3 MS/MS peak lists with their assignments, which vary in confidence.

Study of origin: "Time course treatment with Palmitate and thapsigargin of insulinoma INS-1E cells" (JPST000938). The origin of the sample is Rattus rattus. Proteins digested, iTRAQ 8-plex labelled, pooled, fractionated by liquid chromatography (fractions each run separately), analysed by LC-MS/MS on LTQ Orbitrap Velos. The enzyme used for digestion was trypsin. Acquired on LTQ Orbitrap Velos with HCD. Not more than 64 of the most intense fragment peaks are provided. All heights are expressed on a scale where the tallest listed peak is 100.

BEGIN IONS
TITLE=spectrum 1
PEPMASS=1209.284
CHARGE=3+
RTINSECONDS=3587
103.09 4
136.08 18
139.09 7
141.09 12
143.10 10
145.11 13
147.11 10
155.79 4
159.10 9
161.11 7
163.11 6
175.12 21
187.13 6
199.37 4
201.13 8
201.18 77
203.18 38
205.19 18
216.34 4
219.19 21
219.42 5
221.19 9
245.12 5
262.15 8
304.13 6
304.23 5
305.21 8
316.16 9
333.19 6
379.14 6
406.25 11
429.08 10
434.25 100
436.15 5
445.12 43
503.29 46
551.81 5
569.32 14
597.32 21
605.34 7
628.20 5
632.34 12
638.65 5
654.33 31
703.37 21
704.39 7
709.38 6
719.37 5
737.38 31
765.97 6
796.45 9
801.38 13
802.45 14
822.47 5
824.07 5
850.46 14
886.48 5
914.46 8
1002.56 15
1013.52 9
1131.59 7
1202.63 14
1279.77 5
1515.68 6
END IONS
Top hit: (+304.21)-EYGM(+15.99)IYLGK(+304.21)DTN(+0.98)GENIAESLVAEGLASR
Probability correct: 75%
Alternatives: (+304.21)-EYGM(+15.99)IYLGK(+304.21)DTNGEN(+0.98)IAESLVAEGLASR 10%; something else 15%
Protein match: Staphylococcal nuclease domain-containing protein 1 (Snd1, Q66X93)
Location: 107-134
Observed mass: 3624.830 Da
Peak assignments under the best match:
175.12: y1
262.15: y2
333.19: y3
503.29: y5
632.34: y6
703.37: y7
802.45: y8
1002.56: y10
1131.59: y11
1202.63: y12
434.25: b1
597.32: b2
654.33: b3
801.38: b4
914.46: b5
245.12: y2-NH3
316.16: y3-NH3
737.38: b4-CH4SO
850.46: b5-CH4SO
1013.52: b6-CH4SO
406.25: a1
569.32: a2
201.13: internal-SL
136.08: imm Y
704.39: y7 13C

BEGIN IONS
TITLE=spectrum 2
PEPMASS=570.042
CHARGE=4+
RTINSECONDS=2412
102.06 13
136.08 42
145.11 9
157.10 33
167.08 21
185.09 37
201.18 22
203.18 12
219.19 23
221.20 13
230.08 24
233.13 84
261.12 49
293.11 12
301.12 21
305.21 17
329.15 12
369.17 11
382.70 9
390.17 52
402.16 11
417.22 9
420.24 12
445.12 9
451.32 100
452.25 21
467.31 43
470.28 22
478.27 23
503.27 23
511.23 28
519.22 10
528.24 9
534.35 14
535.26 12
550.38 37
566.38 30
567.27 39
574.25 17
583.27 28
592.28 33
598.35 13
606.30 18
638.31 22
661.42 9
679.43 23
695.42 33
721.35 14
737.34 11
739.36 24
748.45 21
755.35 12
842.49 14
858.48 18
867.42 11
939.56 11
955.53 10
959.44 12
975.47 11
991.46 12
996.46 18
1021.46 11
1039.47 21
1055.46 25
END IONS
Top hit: (+304.21)-M(+31.99)DATANDVPSPYEVK(+304.21)
Probability correct: 85%
Alternatives: something else 15%
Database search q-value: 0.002
Protein match: Protein disulfide-isomerase A3 (Pdia3, P11598)
Location: 434-448
Observed mass: 2276.139 Da
Peak assignments:
451.32: y1
550.38: y2
679.43: y3
842.49: y4
470.28: y5++
583.27: b2
755.35: b4
1055.46: b7
661.42: y3-H2O
737.34: b4-H2O
301.12: internal-AND
329.15: internal-NDV
390.17: internal-PYE
402.16: internal-TAND
574.25: internal-PSPYE
102.06: imm E
136.08: imm Y
305.21: tag ion

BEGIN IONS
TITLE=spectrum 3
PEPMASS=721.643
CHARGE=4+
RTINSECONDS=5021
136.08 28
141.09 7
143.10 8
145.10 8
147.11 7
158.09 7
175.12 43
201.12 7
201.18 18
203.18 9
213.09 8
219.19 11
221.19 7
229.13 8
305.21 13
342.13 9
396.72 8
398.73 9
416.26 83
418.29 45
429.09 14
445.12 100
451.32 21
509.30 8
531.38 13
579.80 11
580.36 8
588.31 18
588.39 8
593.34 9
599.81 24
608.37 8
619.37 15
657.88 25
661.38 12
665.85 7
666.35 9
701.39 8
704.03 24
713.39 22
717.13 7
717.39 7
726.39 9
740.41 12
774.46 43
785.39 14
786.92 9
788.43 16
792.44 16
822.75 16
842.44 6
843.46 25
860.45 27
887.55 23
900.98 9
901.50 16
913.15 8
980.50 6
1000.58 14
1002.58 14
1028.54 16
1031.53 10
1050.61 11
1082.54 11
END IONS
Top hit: (+304.21)-ILGADTSVDLEETGRVLSIGDGIAR plus a sodium ion in place of a proton (+21.982 Da), site not determined
Probability correct: 90%
Alternatives: -
Observed mass: 2882.543 Da
Peak assignments:
175.12: y1
416.26: y4
588.31: y6
701.39: y7
788.43: y8
901.50: y9
1000.58: y10
657.88: y13++
786.92: y15++
843.46: y16++
704.03: y20+++
822.75: y24+++
418.29: b1
531.38: b2
774.46: b5
158.09: y1-NH3
229.13: y2-NH3
713.39: y14-H2O++
717.13: parent-H2O++++
717.39: parent-NH3++++
201.12: internal-LS
305.21: tag ion